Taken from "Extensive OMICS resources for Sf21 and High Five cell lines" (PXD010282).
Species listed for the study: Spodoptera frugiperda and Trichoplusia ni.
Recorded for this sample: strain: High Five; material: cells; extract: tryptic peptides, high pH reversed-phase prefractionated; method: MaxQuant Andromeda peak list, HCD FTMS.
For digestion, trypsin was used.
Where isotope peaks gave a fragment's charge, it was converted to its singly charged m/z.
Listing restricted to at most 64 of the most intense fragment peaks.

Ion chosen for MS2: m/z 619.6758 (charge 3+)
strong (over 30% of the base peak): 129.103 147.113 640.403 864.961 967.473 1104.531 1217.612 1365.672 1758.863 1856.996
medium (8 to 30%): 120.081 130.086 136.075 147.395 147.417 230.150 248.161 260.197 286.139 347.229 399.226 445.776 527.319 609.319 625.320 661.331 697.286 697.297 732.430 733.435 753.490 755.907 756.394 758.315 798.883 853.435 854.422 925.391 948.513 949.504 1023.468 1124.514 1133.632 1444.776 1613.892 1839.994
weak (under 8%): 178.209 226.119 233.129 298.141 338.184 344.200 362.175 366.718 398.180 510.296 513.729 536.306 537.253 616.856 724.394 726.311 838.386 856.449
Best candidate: KDAVLIIHNEVYDVTK (prob. 99%)
Mods: none; Chemical formula: C84H137N21O26; Bond coverage: 12 of 15; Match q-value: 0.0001; Source protein: Cytochrome b5 (LOC113493705, A0A7E5VGQ9); Position in protein: 20-35; Taxon: Trichoplusia ni; Neutral mass: 1856.006 Da; Order not shown by the fragments: A3-L5, Y12-D13
Peak annotations:
y1	147.113
y2	248.161
y3	347.229
y5	625.320
y6	724.394
y7	853.435
y8	967.473
y9	1104.531
y10	1217.612
y10(2+)	609.319
y14	1613.892
y15(2+)	864.961
b5	527.319
b6	640.403
b7	753.490
b8(2+)	445.776
b10	1133.632
b11(2+)	616.856
b13(2+)	755.907
y1-H2O	129.103
y1-NH3	130.086
y2-H2O	230.150
y15-NH3(2+)	856.449
b2-H2O	226.119
b3-NH3	298.141
b5-NH3	510.296
int. DAV	286.139
int. DAVL	399.226
imm. Y	136.075